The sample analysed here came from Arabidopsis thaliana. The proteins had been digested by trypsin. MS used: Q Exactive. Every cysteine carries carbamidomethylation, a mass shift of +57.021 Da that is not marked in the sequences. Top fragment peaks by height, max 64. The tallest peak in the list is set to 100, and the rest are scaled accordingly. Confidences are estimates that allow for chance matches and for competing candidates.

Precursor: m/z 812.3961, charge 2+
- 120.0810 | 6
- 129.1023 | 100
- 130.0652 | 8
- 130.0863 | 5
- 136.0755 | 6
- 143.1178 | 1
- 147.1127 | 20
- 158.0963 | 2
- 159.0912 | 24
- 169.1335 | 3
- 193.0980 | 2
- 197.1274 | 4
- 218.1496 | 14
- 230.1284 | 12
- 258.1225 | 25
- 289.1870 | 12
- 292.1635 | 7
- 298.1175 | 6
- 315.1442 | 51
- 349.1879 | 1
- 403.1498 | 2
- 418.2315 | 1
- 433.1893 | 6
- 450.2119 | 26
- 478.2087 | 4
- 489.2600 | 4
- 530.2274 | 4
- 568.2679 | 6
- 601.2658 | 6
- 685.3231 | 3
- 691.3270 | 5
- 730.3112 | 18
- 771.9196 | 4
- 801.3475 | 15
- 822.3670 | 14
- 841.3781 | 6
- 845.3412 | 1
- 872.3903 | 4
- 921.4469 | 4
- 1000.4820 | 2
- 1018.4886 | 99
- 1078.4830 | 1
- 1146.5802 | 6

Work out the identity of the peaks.
* 147.1127 = y1 +K
* 218.1496 = y2 +A
* 289.1870 = y3 +A
* 418.2315 = y4 +E
* 489.2600 = y5 +A
* 691.3270 = y7 +SD
* 822.3670 = y8 +M
* 921.4469 = y9 +V
* 1018.4886 = y10 +P
* 1146.5802 = y11 +K
* 258.1225 = b2 +WA
* 315.1442 = b3 +G
* 478.2087 = b4 +Y
* 568.2679 = b10++
* 129.1023 = y1-H2O
* 130.0863 = y1-NH3
* 1000.4820 = y10-H2O
* 230.1284 = a2
* 450.2119 = a4
* 169.1335 = internal-PV-CO
* 197.1274 = internal-PV
* 292.1635 = internal-YK
* 349.1879 = internal-GYK
* 530.2274 = internal-PVMSD
* 601.2658 = internal-PVMSDA
* 136.0755 = imm. Y
* 159.0912 = imm. W

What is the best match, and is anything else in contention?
{"WAGYKPVMSDAEAAK": "very high, 99%"}

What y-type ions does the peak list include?
y1, y2, y3, y4, y5, y7, y8, y9, y10 and y11.

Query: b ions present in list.
b2, b3, b4 and b10.

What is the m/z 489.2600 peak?
For m/z 489.2600, the assignment is y5: the last 5 residues (AEAAK), charge 1+.